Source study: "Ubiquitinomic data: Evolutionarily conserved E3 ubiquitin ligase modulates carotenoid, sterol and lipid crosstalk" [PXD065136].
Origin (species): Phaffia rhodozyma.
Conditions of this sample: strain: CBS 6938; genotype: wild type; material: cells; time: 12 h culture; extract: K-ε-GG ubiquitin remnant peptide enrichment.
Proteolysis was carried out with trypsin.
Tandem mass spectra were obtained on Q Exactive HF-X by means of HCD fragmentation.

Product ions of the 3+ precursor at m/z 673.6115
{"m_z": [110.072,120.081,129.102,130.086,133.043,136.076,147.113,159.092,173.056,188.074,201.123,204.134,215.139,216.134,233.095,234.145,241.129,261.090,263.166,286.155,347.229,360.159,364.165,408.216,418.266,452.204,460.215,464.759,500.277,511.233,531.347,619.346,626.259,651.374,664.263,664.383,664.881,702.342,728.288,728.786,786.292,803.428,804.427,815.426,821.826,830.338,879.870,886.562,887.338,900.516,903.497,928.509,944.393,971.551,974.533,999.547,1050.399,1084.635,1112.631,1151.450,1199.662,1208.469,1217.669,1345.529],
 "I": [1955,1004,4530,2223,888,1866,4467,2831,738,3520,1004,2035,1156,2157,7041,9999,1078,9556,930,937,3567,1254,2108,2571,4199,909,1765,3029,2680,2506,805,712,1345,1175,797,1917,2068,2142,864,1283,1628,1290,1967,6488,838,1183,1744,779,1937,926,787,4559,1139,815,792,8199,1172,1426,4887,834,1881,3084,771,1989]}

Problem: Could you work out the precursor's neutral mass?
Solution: From (m/z − 1.00728) × 3 we get 2017.813 Da.

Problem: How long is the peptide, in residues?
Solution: Residues: 16.

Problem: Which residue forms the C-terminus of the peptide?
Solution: Lysine, i.e. K.

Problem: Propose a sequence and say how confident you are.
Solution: MEVWQHGTYTC(cam)DFC(cam)GK [99%]

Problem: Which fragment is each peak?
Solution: 110.072 -> H immonium; 120.081 -> F immonium; 129.102 -> y1-H2O; 130.086 -> y1-NH3; 133.043 -> C(cam) immonium; 136.076 -> Y immonium; 147.113 -> y1; 159.092 -> W immonium; 204.134 -> y2; 233.095 -> a2; 261.090 -> b2; 360.159 -> b3; 364.165 -> y3; 452.204 -> internal WQH; 511.233 -> y4; 626.259 -> y5; 664.263 -> y11-H2O^2+; 728.288 -> y12-H2O^2+; 728.786 -> y12-NH3^2+; 786.292 -> y6; 821.826 -> y13-NH3^2+; 830.338 -> y13^2+; 879.870 -> y14^2+; 887.338 -> y7; 944.393 -> y15^2+; 1050.399 -> y8; 1151.450 -> y9; 1208.469 -> y10; 1345.529 -> y11
Likely interfering peptide: TRSDIELIALSK (2+), giving 234.145 -> y2; 347.229 -> y3; 418.266 -> y4; 460.215 -> b4; 531.347 -> y5; 702.342 -> b6; 815.426 -> b7; 886.562 -> y8; 928.509 -> b8; 999.547 -> b9; 1112.631 -> b10; 1199.662 -> b11